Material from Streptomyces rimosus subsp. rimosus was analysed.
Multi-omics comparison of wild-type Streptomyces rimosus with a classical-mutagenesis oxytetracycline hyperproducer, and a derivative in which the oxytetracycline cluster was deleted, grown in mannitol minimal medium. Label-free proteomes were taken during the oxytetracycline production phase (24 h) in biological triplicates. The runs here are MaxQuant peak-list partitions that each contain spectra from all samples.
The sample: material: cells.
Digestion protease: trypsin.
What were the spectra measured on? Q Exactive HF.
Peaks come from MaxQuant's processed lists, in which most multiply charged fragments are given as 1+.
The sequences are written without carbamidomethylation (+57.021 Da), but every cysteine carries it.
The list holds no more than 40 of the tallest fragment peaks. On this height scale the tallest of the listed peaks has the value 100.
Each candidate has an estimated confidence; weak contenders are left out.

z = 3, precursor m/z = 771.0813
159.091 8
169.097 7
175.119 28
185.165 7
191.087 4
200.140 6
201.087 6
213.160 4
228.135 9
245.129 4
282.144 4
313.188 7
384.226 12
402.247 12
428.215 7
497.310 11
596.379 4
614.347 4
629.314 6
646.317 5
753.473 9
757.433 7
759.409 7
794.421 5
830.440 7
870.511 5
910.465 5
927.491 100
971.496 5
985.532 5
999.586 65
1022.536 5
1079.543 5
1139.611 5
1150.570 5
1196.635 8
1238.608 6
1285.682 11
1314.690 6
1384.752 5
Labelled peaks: 175.12 (y_1 +R), 402.25 (y_4 +GLG), 646.32 (y_6 +ED), 759.41 (y_7 +I), 830.44 (y_8 +A), 927.49 (y_9 +P), 757.43 (b_7), 870.51 (b_8 +I), 985.53 (b_9 +D), 1285.68 (b_13), 1384.75 (b_14 +V), 910.47 (y_9-NH3), 1139.61 (b_11-H2O), 1196.64 (b_12-H2O), 169.10 (internal-PA), 185.17 (internal-VI-CO), 213.16 (internal-VI), 228.14 (internal-GAV)
What it could be: {"KPGFEVVIDATGAVPAIEDGLGR": "high, 90%"}
Modifications: none | Chemical formula: C103H167N27O33 | Precursor mass error: +0.0 ppm | Matched intensity: 55% | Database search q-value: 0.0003 | Source protein: 2-deoxy-scyllo-inosamine dehydrogenase (tdh, A0ABY3Z938) | Residues: 219-241 | Taxon: Streptomyces rimosus | Precursor neutral mass: 2310.222 Da